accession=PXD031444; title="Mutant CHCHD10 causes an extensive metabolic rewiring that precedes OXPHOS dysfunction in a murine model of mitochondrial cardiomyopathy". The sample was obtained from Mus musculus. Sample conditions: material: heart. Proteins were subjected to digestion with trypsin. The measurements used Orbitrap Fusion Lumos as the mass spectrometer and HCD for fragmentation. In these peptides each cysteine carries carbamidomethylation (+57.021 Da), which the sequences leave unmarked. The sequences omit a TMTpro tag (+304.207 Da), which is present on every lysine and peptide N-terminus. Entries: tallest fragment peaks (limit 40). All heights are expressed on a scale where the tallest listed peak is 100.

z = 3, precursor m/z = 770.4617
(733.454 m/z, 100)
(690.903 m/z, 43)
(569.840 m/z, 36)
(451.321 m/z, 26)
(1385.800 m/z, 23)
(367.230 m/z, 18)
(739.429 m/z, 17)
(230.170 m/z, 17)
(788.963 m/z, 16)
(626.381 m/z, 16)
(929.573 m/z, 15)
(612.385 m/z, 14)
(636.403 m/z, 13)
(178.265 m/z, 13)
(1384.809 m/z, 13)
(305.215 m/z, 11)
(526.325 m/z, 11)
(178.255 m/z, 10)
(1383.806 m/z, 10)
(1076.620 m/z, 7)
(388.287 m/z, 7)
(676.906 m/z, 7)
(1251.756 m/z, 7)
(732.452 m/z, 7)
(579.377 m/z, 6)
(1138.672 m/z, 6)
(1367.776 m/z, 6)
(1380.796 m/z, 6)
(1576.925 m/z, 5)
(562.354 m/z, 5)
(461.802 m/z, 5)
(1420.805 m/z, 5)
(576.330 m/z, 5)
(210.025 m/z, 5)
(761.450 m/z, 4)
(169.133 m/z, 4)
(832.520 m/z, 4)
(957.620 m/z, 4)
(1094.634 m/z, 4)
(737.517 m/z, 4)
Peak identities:
intact tag: 305.215
y4^2+: 367.230
y1: 451.321
b3^2+: 461.802
b4^2+: 526.325
y2-17: 562.354
b5^2+: 569.840
y2: 579.377
b6^2+: 626.381
y3: 636.403
b7^2+: 690.903
y4: 733.454
b1: 737.517
b8^2+: 739.429
b9^2+: 788.963
y5: 832.520
y6: 929.573
b5: 1138.672
b6: 1251.756
b7: 1380.796
b9: 1576.925
Best candidate: KGQESIEPVPGQK
Certainty: 0.99
Modifications: only the fixed ones; Chemical formula: C84[13C]21H176N20[15N]6O30; Error: +2.6 ppm; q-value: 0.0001; Taxon: Mus musculus